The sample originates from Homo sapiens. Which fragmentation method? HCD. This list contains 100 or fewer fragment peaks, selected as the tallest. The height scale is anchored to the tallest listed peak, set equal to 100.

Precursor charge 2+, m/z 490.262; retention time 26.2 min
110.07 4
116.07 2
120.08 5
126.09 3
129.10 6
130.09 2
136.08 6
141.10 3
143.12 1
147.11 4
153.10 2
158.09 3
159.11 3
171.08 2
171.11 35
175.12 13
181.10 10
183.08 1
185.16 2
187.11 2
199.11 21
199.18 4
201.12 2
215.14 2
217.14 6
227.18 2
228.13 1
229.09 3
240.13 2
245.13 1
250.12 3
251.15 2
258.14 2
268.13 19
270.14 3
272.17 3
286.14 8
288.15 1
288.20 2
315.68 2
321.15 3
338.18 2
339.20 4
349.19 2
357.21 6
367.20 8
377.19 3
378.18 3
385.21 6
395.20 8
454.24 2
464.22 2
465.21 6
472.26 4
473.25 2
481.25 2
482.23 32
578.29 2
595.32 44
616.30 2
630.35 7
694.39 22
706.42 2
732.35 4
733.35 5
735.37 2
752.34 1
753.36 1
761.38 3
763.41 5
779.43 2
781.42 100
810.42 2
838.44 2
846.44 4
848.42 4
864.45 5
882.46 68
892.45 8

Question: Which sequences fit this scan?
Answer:
1. PTSVISGYR 0.99

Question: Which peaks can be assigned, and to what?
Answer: 136.08 = Imm-Y | 158.09 = y1-NH3+ | 159.11 = internal SV-CO | 171.11 = a2+ | 175.12 = y1+ | 181.10 = b2-H2O+ | 187.11 = internal SV | 199.11 = b2+ | 201.12 = internal IS | 258.14 = a3+ | 268.13 = b3-H2O+ | 270.14 = internal TSV-H2O | 286.14 = b3+ | 288.15 = internal TSV | 321.15 = y2-NH3+ | 338.18 = y2+ | 357.21 = a4+ | 367.20 = b4-H2O+ | 378.18 = y3-NH3+ | 385.21 = b4+ | 395.20 = y3+ | 464.22 = y4-H2O+ | 465.21 = y4-NH3+ | 481.25 = precursor-H2O++ | 482.23 = y4+ | 578.29 = y5-NH3+ | 595.32 = y5+ | 694.39 = y6+ | 763.41 = y7-H2O+ | 781.42 = y7+ | 864.45 = y8-H2O+ | 882.46 = y8+